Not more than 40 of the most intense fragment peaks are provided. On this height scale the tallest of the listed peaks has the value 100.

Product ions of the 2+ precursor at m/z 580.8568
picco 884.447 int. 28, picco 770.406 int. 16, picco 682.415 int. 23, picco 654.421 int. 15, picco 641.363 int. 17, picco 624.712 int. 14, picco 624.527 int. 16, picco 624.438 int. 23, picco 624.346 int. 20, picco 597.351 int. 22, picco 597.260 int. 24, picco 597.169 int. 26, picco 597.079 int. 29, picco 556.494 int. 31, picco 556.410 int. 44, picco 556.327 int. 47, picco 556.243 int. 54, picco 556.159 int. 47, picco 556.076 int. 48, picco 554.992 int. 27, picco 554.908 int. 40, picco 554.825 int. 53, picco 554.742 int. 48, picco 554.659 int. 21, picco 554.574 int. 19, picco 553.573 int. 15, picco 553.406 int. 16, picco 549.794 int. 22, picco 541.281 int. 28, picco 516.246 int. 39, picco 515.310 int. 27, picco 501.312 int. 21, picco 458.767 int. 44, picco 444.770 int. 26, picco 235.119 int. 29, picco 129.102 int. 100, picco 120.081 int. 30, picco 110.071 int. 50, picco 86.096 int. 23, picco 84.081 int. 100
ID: KLFRHPHII 90%
Molecular formula: C56H89N17O10 | Cleavages seen: 3 of 8 | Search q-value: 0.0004 | Measured neutral mass: 1159.699 Da | Residues whose order the peaks leave open: K1-H5, P6-H7
Peak identities:
84.081,imm K-NH3
86.096,imm L/I
110.071,imm H
120.081,imm F
458.767,b7++
515.310,b8++
654.421,a5
682.415,b5

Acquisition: organism=Homo sapiens. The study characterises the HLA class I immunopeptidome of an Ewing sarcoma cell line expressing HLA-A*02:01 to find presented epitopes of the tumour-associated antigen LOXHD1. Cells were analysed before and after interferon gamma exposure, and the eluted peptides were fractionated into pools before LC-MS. Conditions of this sample: run type: fraction series; strain: SK-N-MC expressing HLA-A*02:01; material: cells; health: Ewing sarcoma; treatment: interferon gamma; dose: 100 IU/mL; time: 24 h; extract: HLA class I peptides (bb7.2 immunoprecipitation); fraction: 10. No protease was used to prepare these peptides. Run on Orbitrap Fusion, fragmented with HCD.